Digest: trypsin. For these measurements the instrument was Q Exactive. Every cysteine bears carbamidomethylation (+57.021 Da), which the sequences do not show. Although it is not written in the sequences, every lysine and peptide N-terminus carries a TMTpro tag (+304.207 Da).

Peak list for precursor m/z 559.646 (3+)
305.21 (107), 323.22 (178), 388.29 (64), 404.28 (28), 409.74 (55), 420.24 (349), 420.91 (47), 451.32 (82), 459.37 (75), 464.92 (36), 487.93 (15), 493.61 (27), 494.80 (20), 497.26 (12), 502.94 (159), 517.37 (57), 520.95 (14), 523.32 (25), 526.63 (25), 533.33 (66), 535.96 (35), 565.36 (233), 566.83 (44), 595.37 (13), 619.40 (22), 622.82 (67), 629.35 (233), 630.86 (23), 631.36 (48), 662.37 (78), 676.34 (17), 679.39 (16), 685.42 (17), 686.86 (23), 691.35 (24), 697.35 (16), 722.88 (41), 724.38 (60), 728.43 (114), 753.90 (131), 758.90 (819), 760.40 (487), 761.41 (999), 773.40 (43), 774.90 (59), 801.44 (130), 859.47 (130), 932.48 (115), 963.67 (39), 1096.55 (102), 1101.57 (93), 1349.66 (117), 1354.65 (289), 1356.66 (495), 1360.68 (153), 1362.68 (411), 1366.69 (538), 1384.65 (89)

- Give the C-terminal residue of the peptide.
  Lysine [K].

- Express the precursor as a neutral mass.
  Neutral mass = 3 × (m/z − 1.00728) = 1675.916 Da.

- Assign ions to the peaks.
  y1: 451.32
y3: 565.36
y4: 728.43
y5: 859.47
y8^2+: 629.35
b1: 420.24
b2: 533.33
b3: 662.37
b4^2+: 409.74
b4-17: 801.44
b5-17: 932.48
cleaved tag: 305.21

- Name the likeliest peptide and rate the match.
  DIERMYGGK
Probability: 99%

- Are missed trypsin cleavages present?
  The number of missed sites is 1: after R4.

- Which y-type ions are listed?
  y1, y3, y4, y5 and y8.

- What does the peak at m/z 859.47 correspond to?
  m/z 859.47 corresponds to y5, i.e. the last 5 residues (MYGGK), charge 1+.

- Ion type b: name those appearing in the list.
  b1, b2, b3 and b4.